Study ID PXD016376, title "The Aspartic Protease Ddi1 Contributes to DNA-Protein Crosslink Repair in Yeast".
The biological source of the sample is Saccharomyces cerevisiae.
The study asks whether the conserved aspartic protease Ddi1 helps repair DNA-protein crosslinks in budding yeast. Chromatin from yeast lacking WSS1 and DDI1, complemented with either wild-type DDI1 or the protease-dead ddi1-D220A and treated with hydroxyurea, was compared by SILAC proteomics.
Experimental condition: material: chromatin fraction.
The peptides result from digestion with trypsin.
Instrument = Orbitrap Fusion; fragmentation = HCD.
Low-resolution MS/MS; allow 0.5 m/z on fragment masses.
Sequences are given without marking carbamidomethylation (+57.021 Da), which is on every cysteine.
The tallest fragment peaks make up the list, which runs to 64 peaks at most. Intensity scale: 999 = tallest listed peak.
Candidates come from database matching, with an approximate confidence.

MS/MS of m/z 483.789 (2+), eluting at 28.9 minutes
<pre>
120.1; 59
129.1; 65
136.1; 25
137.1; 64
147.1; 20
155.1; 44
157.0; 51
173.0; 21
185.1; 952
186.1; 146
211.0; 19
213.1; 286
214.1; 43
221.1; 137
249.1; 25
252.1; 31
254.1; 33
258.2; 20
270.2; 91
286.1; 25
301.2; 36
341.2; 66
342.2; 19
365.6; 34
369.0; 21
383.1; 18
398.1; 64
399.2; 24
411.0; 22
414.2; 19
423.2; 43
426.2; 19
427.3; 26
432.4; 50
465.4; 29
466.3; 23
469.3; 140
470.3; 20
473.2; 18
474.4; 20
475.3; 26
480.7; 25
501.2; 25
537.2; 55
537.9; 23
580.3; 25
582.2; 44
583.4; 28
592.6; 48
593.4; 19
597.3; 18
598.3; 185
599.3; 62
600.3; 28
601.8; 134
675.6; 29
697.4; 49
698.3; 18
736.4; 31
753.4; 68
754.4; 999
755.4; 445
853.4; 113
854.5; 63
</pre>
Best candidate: LVGVEAGSVK[Label:13C(6)15N(2)] - confident
Formula: C36[13C]6H75N9[15N]2O14; Matched intensity: 69%; Bond coverage: 8 of 9; Protein: Hsp90 co-chaperone AHA1 (AHA1, Q12449); Species: Saccharomyces cerevisiae; Measured neutral mass: 965.563 Da
Peak assignments: y1 155.1, y2 254.1, y4 398.1, y5 469.3, y6 598.3, y7 697.4, y8 754.4, y9 853.4, y9^2+ 427.3, b2 213.1, b3 270.2, y1-H2O 137.1, y6-H2O 580.3, y8-H2O 736.4, b3-H2O 252.1, a2 185.1, y4 13C 399.2, y6 13C 599.3, y7 13C 698.3, y8 13C 755.4, y9 13C 854.5